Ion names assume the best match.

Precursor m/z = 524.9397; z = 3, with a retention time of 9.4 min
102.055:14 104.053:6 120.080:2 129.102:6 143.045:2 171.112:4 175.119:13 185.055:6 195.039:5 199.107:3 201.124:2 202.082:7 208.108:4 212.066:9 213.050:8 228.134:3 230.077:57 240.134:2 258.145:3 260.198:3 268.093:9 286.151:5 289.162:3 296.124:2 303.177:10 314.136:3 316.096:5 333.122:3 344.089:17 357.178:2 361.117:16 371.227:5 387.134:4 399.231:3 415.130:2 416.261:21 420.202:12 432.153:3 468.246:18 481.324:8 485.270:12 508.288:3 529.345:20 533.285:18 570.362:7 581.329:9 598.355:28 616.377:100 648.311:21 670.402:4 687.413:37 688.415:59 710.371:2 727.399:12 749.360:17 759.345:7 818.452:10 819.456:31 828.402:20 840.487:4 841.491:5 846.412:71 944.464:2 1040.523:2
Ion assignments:
175.119: y1
289.162: y2
420.202: y3
533.285: y4
648.311: y5
749.360: y6
846.412: y7
258.145: b2
371.227: b3
485.270: b4
598.355: b5
727.399: b6
1040.523: b9
828.402: y7-H2O
240.134: b2-H2O
468.246: b4-NH3
581.329: b5-NH3
710.371: b6-NH3
570.362: a5
296.124: internal PTD-H2O
314.136: internal PTD
357.178: internal ELN
102.055: imm E
104.053: imm M
Possible identities: {"KELNIEPTDLMNR": "99%"}
Modifications: none
Elemental formula: C66H113N19O23S
Explained intensity: 37%
Bonds covered: 11 of 12
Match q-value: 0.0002
Measured neutral mass: 1571.797 Da
Order taken from the database: K1-E2
Another precursor seems to contribute: DNMASLIQR/2 at m/z 524.27, with b2 230.077, y2 303.177, b3 361.117, y3 416.261, b4 432.153, y4 529.345, y5 616.377, y6 687.413, y7 818.452

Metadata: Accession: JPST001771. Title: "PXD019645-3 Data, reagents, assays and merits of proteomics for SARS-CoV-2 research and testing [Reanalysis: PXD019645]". Sample conditions: material: cells. The protein sample was treated with trypsin for digestion. MS instrument: Orbitrap Fusion Lumos.